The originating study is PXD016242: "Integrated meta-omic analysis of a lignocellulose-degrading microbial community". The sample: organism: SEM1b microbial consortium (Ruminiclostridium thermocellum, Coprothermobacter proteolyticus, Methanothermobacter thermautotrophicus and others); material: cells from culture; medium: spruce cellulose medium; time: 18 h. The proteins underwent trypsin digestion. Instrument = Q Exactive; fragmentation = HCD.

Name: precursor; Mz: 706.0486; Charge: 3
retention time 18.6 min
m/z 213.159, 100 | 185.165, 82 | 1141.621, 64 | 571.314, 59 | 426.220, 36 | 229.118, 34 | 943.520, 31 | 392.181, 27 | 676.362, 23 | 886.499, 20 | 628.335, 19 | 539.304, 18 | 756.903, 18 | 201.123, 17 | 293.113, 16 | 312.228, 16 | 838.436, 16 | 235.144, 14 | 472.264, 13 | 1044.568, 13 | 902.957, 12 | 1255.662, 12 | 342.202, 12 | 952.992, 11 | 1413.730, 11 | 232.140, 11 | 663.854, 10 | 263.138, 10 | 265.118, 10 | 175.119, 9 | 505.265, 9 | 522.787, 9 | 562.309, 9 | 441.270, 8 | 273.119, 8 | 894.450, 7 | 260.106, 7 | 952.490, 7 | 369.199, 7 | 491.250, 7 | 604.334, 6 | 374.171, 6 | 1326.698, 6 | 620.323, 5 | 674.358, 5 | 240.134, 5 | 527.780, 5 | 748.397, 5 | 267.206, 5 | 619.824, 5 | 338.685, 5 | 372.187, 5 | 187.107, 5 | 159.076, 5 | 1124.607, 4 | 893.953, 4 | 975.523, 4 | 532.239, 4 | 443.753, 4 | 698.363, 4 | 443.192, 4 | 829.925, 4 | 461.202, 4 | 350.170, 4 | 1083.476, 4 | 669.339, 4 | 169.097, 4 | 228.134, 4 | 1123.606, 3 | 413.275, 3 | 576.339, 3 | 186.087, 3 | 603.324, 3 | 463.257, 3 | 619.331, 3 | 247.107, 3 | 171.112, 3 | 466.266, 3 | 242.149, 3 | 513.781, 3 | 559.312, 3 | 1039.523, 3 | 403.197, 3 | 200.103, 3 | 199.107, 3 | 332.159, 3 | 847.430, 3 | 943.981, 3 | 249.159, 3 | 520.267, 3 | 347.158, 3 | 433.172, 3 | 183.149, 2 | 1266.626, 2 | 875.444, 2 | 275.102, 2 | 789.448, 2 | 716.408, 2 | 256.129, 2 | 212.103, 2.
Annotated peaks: 175.119 (y(1) +R) | 232.140 (y(2) +G) | 369.199 (y(3) +H) | 426.220 (y(4) +G) | 539.304 (y(5) +I) | 676.362 (y(6) +H) | 338.685 (y(6) 2+) | 789.448 (y(7) +I) | 886.499 (y(8) +P) | 443.753 (y(8) 2+) | 943.520 (y(9) +G) | 472.264 (y(9) 2+) | 1044.568 (y(10) +T) | 522.787 (y(10) 2+) | 1141.621 (y(11) +P) | 571.314 (y(11) 2+) | 1255.662 (y(12) +N) | 628.335 (y(12) 2+) | 1326.698 (y(13) +A) | 663.854 (y(13) 2+) | 1413.730 (y(14) +S) | 756.903 (y(15) 2+ +V) | 838.436 (y(16) 2+ +Y) | 902.957 (y(17) 2+ +E) | 952.490 (y(18) 2+ +V) | 213.159 (b(2) +VL) | 312.228 (b(3) +V) | 441.270 (b(4) +E) | 604.334 (b(5) +Y) | 513.781 (y(10)-H2O 2+) | 1123.606 (y(11)-H2O) | 562.309 (y(11)-H2O 2+) | 619.331 (y(12)-H2O 2+) | 619.824 (y(12)-NH3 2+) | 698.363 (y(14)-H2O 2+) | 748.397 (y(15)-NH3 2+) | 829.925 (y(16)-NH3 2+) | 893.953 (y(17)-H2O 2+) | 894.450 (y(17)-NH3 2+) | 943.981 (y(18)-NH3 2+) | 185.165 (a(2)) | 413.275 (a(4)) | 576.339 (a(5)) | 159.076 (internal-SA) | 169.097 (internal-VS-H2O) | 171.112 (internal-IG) | 186.087 (internal-AN) | 187.107 (internal-VS) | 199.107 (internal-PT) | 201.123 (internal-VE-CO) | 212.103 (internal-NP) | 229.118 (internal-VE) | 235.144 (internal-YV-CO) | 256.129 (internal-PTG) | 263.138 (internal-YV) | 265.118 (internal-EY-CO) | 273.119 (internal-SAN) | 275.102 (internal-EY-H2O) | 293.113 (internal-EY) | 332.159 (internal-YVS-H2O) | 342.202 (internal-LVE) | 350.170 (internal-YVS) | 372.187 (internal-VSAN) | 374.171 (internal-VEY-H2O) | 392.181 (internal-VEY) | 466.266 (internal-PTGPI) | 491.250 (internal-VEYV) | 505.265 (internal-LVEY) | 603.324 (internal-PTGPIH) | 620.323 (y(12)-NH3 2+ 13C) | 952.992 (y(18) 2+ 13C) | 1124.607 (y(11)-H2O 13C)
Match: VLVEYVSANPTGPIHIGHGR
Reliability: 99%
Modifications: none
Protein: Arginine--tRNA ligase (argS, B5Y8A2)
Position in protein: 107-126
Species: Coprothermobacter proteolyticus
Neutral mass: 2115.124 Da
Residues whose order the peaks leave open: V1-L2